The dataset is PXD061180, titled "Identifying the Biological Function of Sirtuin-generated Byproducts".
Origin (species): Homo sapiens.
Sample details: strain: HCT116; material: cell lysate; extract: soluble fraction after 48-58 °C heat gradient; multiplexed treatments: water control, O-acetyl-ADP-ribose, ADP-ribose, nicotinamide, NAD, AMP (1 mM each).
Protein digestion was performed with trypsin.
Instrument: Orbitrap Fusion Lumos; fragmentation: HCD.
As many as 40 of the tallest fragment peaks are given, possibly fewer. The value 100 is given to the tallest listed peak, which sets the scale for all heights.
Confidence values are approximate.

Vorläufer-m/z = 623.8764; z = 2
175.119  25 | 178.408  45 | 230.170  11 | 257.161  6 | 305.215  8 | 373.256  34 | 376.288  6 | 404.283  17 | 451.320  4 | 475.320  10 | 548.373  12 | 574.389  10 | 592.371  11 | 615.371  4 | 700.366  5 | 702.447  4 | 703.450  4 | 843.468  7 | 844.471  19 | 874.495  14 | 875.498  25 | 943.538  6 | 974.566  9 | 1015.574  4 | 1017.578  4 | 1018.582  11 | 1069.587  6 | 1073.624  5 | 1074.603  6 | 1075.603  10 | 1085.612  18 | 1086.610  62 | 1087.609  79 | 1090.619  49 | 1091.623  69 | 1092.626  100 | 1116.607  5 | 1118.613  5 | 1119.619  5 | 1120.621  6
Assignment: (tmtpro)-VAVQGDVVR - 99%
Modified residues: a TMTpro tag on the N-terminus
Calculated mass: 1245.7366 Da
Intensity explained: 19%
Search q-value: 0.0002
Protein match: Bifunctional glutamate/proline--tRNA ligase (EPRS1, P07814)
Position in protein: 757-765
Species: Homo sapiens
Order not fixed by the main ion series: G5-D6
Identified fragments: 175.119 (y(1)); 373.256 (y(3)); 843.468 (y(8)); 404.283 (b(1)); 475.320 (b(2)); 574.389 (b(3)); 702.447 (b(4)); 874.495 (b(6)); 257.161 (y(2)-NH3); 376.288 (a(1)); 305.215 (cleaved tag)